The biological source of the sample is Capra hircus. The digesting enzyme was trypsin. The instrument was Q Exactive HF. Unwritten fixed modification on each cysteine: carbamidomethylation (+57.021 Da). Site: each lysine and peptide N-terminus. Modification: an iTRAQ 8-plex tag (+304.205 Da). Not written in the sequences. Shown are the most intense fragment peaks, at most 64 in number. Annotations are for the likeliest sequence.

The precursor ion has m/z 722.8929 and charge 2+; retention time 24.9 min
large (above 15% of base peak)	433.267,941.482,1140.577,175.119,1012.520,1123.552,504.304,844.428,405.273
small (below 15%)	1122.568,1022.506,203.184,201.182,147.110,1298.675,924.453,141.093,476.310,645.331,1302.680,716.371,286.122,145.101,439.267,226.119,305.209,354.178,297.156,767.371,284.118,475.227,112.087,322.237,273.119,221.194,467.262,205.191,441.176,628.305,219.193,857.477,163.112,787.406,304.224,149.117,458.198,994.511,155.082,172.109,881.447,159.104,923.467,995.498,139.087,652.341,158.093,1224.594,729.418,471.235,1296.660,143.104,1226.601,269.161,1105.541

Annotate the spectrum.
y1 +R 175.12, y4 +GQD 475.23, y6 +GL 645.33, y7 +A 716.37, y8 +A 787.41, y9 +G 844.43, y10 +P 941.48, y11 +A 1012.52, b1 +Q 433.27, b2 +A 504.30, b5 +PGA 729.42, b7 +AG 857.48, y1-NH3 158.09, y2-NH3 273.12, y4-NH3 458.20, y6-NH3 628.31, y10-H2O 923.47, y10-NH3 924.45, y11-H2O 994.51, y11-NH3 995.50, a1 405.27, a2 476.31, int(PG) 155.08, int(APG) 226.12, int(APGA) 297.16, int(PGAAG) 354.18, int(PGAAGL) 467.26, imm(R-NH3) 112.09

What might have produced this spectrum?
QAPGAAGLGQDR
Est. probability: 99%

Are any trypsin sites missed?
Count: 0.

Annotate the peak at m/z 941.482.
The ion y10 gives the peak at m/z 941.482; it corresponds to the last 10 residues (PGAAGLGQDR), charge 1+.

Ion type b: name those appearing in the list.
b1, b2, b5 and b7.

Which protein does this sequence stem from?
Emerin (EMD, A0A452FNX0), residues 213 to 224.